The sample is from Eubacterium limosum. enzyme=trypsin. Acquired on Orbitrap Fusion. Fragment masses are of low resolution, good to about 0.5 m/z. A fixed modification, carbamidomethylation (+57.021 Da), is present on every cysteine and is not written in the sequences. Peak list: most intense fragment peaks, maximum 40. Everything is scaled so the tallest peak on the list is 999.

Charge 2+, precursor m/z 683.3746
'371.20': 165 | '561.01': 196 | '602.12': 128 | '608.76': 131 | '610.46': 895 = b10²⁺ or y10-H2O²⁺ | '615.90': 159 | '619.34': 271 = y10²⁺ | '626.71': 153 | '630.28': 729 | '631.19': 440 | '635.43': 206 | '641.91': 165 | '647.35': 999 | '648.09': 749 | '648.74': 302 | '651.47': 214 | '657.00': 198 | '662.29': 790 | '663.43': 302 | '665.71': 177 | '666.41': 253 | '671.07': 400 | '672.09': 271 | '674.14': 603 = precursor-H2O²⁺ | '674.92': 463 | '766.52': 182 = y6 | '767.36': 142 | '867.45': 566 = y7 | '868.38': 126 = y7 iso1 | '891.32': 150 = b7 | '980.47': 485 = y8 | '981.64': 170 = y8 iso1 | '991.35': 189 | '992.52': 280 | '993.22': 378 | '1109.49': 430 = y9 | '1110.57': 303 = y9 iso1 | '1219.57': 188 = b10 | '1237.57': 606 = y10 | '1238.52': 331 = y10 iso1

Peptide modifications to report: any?
None to report.

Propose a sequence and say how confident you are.
KQEITYQQLSK
Confidence: almost certain, 99%

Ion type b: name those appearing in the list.
b7 and b10.